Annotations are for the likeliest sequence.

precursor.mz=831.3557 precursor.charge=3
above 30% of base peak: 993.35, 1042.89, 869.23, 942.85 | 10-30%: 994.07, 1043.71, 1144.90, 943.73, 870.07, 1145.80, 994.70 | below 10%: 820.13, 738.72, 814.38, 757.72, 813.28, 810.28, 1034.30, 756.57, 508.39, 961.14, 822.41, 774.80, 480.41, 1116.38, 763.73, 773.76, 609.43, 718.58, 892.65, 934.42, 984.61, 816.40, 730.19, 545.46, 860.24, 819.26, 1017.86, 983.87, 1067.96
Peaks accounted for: 508.39 [b5], 545.46 [y5], 609.43 [b6], 718.58 [y13²⁺], 756.57 [b7], 869.23 [y16²⁺], 942.85 [y17²⁺], 993.35 [y18²⁺], 994.07 [b19-H2O²⁺], 1042.89 [y19²⁺], 1144.90 [y21²⁺ or b21²⁺]
Interpretation: GFGFVTFGDENSM[+15.9949]QDAIDGM[+15.9949]HGK
Match probability: 99%
Mods: oxidation on M13 and oxidation on M20
Elemental formula: C106H154N28O38S2
Monoisotopic mass: 2491.0420 Da
Error: +1.3 ppm
Matched intensity: 63%
Bonds covered: 6 of 22
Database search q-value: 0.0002
Observed mass: 2491.045 Da
Residues whose order the peaks leave open: G1-F4, G8-E10, N11-D18, G19-K23

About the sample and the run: Organism of origin: Selaginella moellendorffii. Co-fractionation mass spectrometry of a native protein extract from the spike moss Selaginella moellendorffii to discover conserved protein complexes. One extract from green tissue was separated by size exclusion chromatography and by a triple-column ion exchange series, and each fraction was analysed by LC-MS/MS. Sample conditions: run type: fraction series; material: green tissue; extract: native protein extract, size exclusion chromatography; fraction: SEC fraction 06. The protease used was trypsin. MS used: Orbitrap Fusion Lumos. Fragment tolerance: 0.5 m/z.